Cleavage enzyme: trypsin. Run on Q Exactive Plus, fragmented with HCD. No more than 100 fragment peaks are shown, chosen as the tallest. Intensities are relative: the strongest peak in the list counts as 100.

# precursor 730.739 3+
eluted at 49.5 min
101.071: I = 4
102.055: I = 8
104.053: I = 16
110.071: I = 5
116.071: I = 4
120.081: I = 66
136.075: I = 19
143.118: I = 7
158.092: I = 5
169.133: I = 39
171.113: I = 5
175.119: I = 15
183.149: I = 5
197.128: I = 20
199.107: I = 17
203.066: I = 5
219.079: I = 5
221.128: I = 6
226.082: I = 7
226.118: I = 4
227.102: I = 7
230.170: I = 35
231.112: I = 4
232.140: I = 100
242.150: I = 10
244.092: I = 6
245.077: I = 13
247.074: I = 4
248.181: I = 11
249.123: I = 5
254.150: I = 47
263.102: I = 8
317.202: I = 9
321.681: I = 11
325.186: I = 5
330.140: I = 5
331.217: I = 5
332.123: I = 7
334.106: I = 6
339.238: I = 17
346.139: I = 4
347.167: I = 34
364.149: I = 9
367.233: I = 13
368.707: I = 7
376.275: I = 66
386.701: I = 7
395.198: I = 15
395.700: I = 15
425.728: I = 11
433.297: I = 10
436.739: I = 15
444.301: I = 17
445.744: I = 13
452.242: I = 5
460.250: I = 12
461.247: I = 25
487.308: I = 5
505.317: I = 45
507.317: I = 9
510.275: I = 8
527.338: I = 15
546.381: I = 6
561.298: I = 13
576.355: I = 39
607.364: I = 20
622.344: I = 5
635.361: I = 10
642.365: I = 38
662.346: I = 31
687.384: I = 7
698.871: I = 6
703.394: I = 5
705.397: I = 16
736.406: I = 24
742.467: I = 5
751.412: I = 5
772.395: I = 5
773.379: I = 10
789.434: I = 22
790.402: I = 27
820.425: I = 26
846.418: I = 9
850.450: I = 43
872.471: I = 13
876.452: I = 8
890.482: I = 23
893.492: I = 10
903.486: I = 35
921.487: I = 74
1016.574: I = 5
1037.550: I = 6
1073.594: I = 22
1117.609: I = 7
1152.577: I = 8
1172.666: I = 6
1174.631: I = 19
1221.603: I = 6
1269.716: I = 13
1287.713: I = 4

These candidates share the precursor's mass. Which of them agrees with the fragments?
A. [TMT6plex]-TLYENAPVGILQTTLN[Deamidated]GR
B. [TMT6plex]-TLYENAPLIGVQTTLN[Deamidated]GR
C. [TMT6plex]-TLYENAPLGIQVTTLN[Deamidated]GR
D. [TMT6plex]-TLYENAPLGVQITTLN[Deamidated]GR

A; [TMT6plex]-TLYENAPVGILQTTLN[Deamidated]GR. Series b and y, matched ions: 22 for A, 17 for B, 15 for C and 18 for D.

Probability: 99%
Peaks accounted for: imm. Q at 101.071; imm. E at 102.055; imm. Y at 136.075; y1-NH3 at 158.092; y1 at 175.119; whole tag at 230.170; y2 at 232.140; internal-PVG at 254.150; internal-APVG at 325.186; y3-NH3 at 330.140; b1 at 331.217; y3 at 347.167; internal-PVGI at 367.233; y7-H2O++ at 386.701; b2 at 444.301; y4 at 460.250; y5 at 561.298; b3 at 607.364; y12++ at 635.361; y6 at 662.346; b4 at 736.406; y7-H2O at 772.395; y7-NH3 at 773.379; y7 at 790.402; b5 at 850.450; a6 at 893.492; y8 at 903.486; b6 at 921.487; y9 at 1016.574; y10 at 1073.594; b8 at 1117.609; y11 at 1172.666; b9 at 1174.631; y12 at 1269.716; b10 at 1287.713